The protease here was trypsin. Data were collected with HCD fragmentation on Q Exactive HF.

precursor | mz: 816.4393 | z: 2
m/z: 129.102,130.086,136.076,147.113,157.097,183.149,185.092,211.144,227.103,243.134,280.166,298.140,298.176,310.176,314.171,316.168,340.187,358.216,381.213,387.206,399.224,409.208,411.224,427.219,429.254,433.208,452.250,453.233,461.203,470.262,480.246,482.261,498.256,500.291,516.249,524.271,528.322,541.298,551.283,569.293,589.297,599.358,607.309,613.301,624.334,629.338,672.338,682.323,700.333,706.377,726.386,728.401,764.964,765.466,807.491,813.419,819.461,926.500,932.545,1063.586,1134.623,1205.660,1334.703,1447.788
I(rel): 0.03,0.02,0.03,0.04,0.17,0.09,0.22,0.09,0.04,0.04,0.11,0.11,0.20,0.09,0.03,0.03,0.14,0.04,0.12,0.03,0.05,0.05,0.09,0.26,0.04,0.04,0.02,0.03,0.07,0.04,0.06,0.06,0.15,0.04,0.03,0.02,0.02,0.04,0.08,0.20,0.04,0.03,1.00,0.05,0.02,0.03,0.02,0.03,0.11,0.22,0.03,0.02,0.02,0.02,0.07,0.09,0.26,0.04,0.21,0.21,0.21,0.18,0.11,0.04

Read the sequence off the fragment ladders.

Precursor m/z = 816.4393, charge = 2+, neutral mass = 1630.864 Da.

y ladder from the C-terminus, baseline water + proton = 19.018:
y1 147.113: +128.095 = K
y2 310.176: +163.063 = Y
y3 381.213: +71.037 = A
y5 607.309: +226.096 = tentatively E + P, order unknown
y6 706.377: +99.068 = V
y7 819.461: +113.084 = L/I
y8 932.545: +113.084 = L/I
y9 1063.586: +131.041 = M
y10 1134.623: +71.037 = A
y11 1205.660: +71.037 = A
y12 1334.703: +129.043 = E
y13 1447.788: +113.085 = L/I
Delta (MH+ - last y): 184.08 = tentatively P + S, order unknown

b ions in order from the N-terminus, measured from a proton (1.007):
b2 185.092: +184.085 = tentatively P + S, order unknown
b3 298.176: +113.084 = L/I
b4 427.219: +129.043 = E
b5 498.256: +71.037 = A
b6 569.293: +71.037 = A
b7 700.333: +131.040 = M
b8 813.419: +113.086 = L/I
b9 926.500: +113.081 = L/I

From these steps alone: [184.085]LEAAMLLV[226.096]AYK. L = Leu or Ile.

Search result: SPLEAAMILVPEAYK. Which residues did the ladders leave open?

- SP: calculated 184.085, observed 184.085
- PE: calculated 226.095, observed 226.096
Total: 1630.864 Da calculated, 1630.864 Da from the precursor.

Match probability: 0.99
Peak identities: 129.10 = y1-H2O; 130.09 = y1-NH3; 136.08 = imm(Y); 147.11 = y1; 157.10 = a2; 183.15 = internal PL-CO; 185.09 = b2; 211.14 = internal PL; 227.10 = internal PE; 243.13 = internal LE; 280.17 = b3-H2O; 298.14 = internal PEA; 298.18 = b3; 310.18 = y2; 314.17 = internal LEA; 316.17 = internal AMI; 340.19 = internal PLE; 358.22 = internal MIL; 381.21 = y3; 387.21 = internal AAMI; 399.22 = a4; 409.21 = b4-H2O; 411.22 = internal PLEA; 427.22 = b4; 429.25 = internal AMIL; 461.20 = internal PEAY; 470.26 = a5; 480.25 = b5-H2O; 482.26 = internal PLEAA; 498.26 = b5; 541.30 = a6; 551.28 = b6-H2O; 569.29 = b6; 589.30 = y5-H2O; 607.31 = y5; 613.30 = internal PLEAAM; 672.34 = a7; 682.32 = b7-H2O; 700.33 = b7; 706.38 = y6; 813.42 = b8; 819.46 = y7; 926.50 = b9; 932.55 = y8; 1063.59 = y9; 1134.62 = y10; 1205.66 = y11; 1334.70 = y12; 1447.79 = y13